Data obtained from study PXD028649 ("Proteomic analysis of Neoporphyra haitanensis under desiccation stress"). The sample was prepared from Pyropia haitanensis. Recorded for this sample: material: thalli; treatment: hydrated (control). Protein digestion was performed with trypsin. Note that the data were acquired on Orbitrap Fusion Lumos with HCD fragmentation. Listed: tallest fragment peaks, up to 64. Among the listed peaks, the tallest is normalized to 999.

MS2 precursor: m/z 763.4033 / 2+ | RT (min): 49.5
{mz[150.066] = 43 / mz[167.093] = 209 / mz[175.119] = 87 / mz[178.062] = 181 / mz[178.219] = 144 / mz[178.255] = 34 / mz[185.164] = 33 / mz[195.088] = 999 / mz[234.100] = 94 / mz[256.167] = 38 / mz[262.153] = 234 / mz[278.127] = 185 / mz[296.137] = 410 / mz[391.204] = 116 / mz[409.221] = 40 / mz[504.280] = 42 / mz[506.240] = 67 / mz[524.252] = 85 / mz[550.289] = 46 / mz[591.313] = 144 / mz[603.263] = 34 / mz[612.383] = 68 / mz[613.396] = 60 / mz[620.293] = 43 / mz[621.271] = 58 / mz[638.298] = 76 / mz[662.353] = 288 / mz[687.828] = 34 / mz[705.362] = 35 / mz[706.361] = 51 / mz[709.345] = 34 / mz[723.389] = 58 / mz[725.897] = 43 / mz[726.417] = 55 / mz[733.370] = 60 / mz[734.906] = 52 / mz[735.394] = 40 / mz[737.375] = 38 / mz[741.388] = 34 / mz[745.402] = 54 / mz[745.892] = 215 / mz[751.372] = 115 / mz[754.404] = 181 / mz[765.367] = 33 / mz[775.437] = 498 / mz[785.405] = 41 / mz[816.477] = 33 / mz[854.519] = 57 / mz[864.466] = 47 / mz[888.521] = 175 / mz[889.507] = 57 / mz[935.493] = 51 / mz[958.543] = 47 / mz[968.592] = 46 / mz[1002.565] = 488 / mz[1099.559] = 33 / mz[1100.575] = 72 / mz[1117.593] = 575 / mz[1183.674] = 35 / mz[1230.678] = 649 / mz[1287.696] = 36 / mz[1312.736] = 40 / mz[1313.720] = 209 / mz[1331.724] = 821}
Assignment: GHTLDNILASIESR, probability 99%
PTMs: none | Molecular formula: C64H108N20O23 | Error: +1.6 ppm | Bonds covered: 11 of 13 | Protein match: Uncharacterized protein (I4F81_005541, A0ACC3BYM7) | Residues: 203-216
Fragment assignments:
a2	167.093
y1	175.119
b2	195.088
y2	262.153
b3-H2O	278.127
b3	296.137
b4	409.221
y4	504.280
b5-H2O	506.240
b5	524.252
y10-H2O 2+	550.289
y5	591.313
b6-NH3	621.271
b6	638.298
y6	662.353
y13-H2O 2+	725.897
b7-H2O	733.370
b7	751.372
prec-H2O 2+	754.404
y7	775.437
b8	864.466
y8	888.521
b9	935.493
y9	1002.565
y10-NH3	1100.575
y10	1117.593
y11	1230.678
y12-H2O	1313.720
y12	1331.724